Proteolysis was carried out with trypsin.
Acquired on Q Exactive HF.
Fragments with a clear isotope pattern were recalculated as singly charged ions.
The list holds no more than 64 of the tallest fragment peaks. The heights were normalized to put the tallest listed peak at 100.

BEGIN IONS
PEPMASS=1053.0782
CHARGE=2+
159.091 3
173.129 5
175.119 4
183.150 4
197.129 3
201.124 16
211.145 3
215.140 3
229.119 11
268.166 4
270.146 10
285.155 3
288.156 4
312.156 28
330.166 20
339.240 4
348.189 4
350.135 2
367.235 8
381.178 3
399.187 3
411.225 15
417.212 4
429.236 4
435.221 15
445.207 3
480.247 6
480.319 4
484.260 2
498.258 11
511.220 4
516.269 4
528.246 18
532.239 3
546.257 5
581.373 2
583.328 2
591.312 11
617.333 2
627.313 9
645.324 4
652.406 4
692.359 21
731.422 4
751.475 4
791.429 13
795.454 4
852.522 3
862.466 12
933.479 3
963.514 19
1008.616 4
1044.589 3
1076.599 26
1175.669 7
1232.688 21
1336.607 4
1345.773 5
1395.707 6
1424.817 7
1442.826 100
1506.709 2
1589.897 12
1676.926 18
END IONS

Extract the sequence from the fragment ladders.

Given a precursor m/z of 1053.0782 and a charge of 2+, the neutral mass equals 2104.142 Da.

y series, C-terminal residue first, counted from water plus a proton (19.018):
y? 348.189: +329.171 = a gap of unknown composition
y? 435.221: +87.032 = S
y? 591.312: +156.091 = a gap that fits R, or G + V (order open)
y? 692.359: +101.047 = T
y? 791.429: +99.070 = V
y? 862.466: +71.037 = A
y? 963.514: +101.048 = T
y? 1076.599: +113.085 = L/I
y? 1175.669: +99.070 = V
y? 1232.688: +57.019 = G
y? 1345.773: +113.085 = L/I
y? 1442.826: +97.053 = P
y? 1589.897: +147.071 = F
y? 1676.926: +87.029 = S
Between the last y ion and the whole peptide (MH+): 428.22 = a gap of unknown composition

With a proton (1.007) as the starting point, the b ladder from the N-terminus reads:
b2 229.119: +228.112 = a gap that fits D + L/I, or E + V, or M + P (order open)
b3 330.166: +101.047 = T
b4 429.236: +99.070 = V
b5 516.269: +87.033 = S

So far the sequence reads [gap 228.112]TVSFPLGVLTAVT[gap 156.091]S[gap 329.171], with masses in place of the unread parts. I and L are not distinguished.

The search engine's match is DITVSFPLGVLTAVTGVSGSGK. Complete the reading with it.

228.112: DI, 228.111 by calculation
156.091: GV, 156.090 by calculation
329.171: GSGK, 329.170 by calculation
The peptide's calculated mass is 2104.142 Da.

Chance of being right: 0.99
Assignments:
348.189 → y4+
435.221 → y5+
591.312 → y7+
692.359 → y8+
791.429 → y9+
862.466 → y10+
963.514 → y11+
1076.599 → y12+
1175.669 → y13+
1232.688 → y14+
1345.773 → y15+
1442.826 → y16+
1589.897 → y17+
795.454 → y17++
1676.926 → y18+
229.119 → b2+
330.166 → b3+
429.236 → b4+
516.269 → b5+
417.212 → y5-H2O+
1424.817 → y16-H2O+
312.156 → b3-H2O+
411.225 → b4-H2O+
498.258 → b5-H2O+
645.324 → b6-H2O+
201.124 → a2+
183.150 → int PL-CO
197.129 → int IT-H2O
211.145 → int PL
215.140 → int IT
268.166 → int PLG
270.146 → int TVS-H2O
288.156 → int TVS
367.235 → int PLGV
480.319 → int PLGVL